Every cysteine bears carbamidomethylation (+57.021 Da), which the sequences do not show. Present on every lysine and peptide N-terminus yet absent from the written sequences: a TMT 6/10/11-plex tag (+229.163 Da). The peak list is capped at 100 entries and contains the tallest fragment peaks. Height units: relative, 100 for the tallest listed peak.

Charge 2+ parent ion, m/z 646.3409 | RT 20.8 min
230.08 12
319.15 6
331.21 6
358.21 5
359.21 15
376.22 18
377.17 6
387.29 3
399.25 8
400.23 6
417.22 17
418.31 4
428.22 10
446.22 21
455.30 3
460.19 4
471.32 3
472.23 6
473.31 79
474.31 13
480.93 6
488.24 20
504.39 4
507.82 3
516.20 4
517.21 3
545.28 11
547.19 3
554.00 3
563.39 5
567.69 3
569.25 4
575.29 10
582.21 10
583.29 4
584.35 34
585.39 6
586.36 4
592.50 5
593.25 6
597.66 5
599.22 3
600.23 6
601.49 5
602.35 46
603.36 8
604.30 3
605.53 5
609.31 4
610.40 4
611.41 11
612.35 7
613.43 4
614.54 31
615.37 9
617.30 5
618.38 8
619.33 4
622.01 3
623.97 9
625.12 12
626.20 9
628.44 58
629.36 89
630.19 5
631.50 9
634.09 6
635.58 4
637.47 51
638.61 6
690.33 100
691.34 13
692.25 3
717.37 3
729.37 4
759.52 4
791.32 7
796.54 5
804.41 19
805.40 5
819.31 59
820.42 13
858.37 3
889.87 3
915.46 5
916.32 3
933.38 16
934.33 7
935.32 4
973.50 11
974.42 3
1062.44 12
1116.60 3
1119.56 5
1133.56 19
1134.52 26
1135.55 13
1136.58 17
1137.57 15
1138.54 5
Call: EESDEPK
Conf.: almost certain
Modified residues: only the fixed ones | Molecular formula: C49[13C]8H92N10[15N]2O21 | Calculated mass: 1290.6709 Da | Precursor mass error: -2.8 ppm | Share of listed intensity explained: 46% | Measured neutral mass: 1290.667 Da
Ion assignments: 331.21 -> a1, 358.21 -> y1-H2O, 359.21 -> b1, 376.22 -> y1, 377.17 -> y1 isotope, 455.30 -> y2-H2O, 460.19 -> a2, 473.31 -> y2, 474.31 -> y2 isotope, 488.24 -> b2, 547.19 -> a3, 575.29 -> b3, 584.35 -> y3-H2O, 602.35 -> y3, 603.36 -> y3 isotope, 637.47 -> precursor-H2O++, 690.33 -> b4, 691.34 -> b4 isotope, 717.37 -> y4, 791.32 -> a5, 804.41 -> y5, 805.40 -> y5 isotope, 819.31 -> b5, 820.42 -> b5 isotope, 915.46 -> y6-H2O, 933.38 -> y6, 934.33 -> y6 isotope

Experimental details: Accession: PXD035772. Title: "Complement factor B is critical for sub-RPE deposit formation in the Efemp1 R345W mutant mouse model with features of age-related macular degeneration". The analysed material came from Mus musculus. The proteins had been digested by trypsin. Precursors were fragmented using CID; instrument: Orbitrap Fusion Lumos. MS2 resolution: low (0.5 m/z tolerance).